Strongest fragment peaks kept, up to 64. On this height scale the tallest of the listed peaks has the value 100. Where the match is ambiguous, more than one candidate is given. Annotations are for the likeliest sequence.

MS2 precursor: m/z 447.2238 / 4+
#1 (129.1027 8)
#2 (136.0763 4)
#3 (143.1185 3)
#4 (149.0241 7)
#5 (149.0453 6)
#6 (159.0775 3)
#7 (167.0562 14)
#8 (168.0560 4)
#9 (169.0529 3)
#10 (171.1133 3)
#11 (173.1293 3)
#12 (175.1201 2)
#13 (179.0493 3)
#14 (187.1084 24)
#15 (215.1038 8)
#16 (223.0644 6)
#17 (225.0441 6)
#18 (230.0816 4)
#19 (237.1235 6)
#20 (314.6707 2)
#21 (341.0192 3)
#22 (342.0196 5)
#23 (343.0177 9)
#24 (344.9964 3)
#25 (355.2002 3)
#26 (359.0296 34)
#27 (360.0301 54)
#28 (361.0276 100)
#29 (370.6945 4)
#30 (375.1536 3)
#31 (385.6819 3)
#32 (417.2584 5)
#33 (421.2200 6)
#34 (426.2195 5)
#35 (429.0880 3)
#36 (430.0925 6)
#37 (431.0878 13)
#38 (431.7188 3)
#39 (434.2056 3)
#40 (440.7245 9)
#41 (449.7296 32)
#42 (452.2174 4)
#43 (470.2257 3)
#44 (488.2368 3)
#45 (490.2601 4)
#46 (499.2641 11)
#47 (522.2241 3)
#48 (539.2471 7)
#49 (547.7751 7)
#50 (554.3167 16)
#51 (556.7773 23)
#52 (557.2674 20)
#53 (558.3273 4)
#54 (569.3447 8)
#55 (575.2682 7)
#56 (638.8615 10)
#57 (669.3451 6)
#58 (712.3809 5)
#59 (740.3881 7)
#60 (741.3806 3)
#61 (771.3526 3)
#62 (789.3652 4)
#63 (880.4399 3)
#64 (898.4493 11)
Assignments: y3 +NRK 417.2584 | y4 +H 554.3167 | y5 +D 669.3451 | y6 +A 740.3881 | y6^2 370.6945 | y7^2 +T 421.2200 | y8 +G 898.4493 | y8^2 449.7296 | y9^2 +V 499.2641 | y10^2 +D 556.7773 | b2 +LG 171.1133 | b5 +TTD 488.2368 | b6 +S 575.2682 | b8 +VD 789.3652 | y1-18 129.1027 | y8-18 880.4399 | y8-18^2 440.7245 | y9-18^2 490.2601 | y10-18^2 547.7751 | b4-18 355.2002 | b5-18 470.2257 | b8-18 771.3526 | a2 143.1185 | internal GTTD 375.1536
Assignment: LGTTDSVDVGTADHNRK
Confidence in the match: 0.99
Modified residues: none; Calculated mass: 1784.8653 Da; Matched intensity: 31%; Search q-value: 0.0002; Order taken from the database: L1-G2, T3-D5, N15-K17

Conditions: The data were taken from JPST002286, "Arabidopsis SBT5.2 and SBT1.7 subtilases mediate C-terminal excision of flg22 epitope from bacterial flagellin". Experimental condition: organism: Arabidopsis thaliana; strain: Columbia; material: submerged culture medium; genotype: wild type; medium: B5 liquid medium with 1% sucrose; extract: Lys-C/trypsin digest. Proteolysis was carried out with trypsin. Precursors were fragmented using HCD; instrument: Q Exactive.